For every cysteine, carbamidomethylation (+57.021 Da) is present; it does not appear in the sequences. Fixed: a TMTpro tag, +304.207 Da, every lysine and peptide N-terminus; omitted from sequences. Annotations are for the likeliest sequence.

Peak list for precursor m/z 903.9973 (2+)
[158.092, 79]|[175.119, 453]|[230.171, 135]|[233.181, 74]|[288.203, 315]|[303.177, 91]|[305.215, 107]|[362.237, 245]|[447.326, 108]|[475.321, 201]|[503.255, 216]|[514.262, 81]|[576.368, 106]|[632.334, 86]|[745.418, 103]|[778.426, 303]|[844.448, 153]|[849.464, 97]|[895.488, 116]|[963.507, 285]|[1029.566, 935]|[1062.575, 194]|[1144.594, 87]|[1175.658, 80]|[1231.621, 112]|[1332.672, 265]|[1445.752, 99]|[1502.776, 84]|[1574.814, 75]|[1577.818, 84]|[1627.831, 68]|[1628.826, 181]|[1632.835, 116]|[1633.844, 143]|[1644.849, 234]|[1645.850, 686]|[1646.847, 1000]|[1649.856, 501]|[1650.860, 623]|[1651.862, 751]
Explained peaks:
y9 1029.566
y1 175.119
y2 288.203
b5 778.426
b7 963.507
y12 1332.672
b1 362.237
b2 475.321
b8 1062.575
p-NH3^2 895.488
y11 1231.621
a2 447.326
tag ion 305.215
b3 576.368
y6 745.418
y13 1445.752
b6 849.464
y10 1144.594
y5 632.334
b12-NH3 1502.776
y4-NH3 514.262
b9 1175.658
y1-NH3 158.092
Call: GITSDANVLTNELR, very strong, 99%
Modifications: only the fixed ones; Molecular formula: C70[13C]7H132N20[15N]2O27; Calculated mass: 1805.9808 Da; Intensity explained: 47%; Bonds covered: 11 of 13; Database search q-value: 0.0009; Species: Homo sapiens; Precursor neutral mass: 1805.980 Da; Termini: one end was not made by the enzyme

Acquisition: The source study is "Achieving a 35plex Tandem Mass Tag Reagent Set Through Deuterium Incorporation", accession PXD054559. Taxon: Homo sapiens. Recorded for this sample: material: cells. Peptides were generated by digestion with trypsin. These are HCD spectra.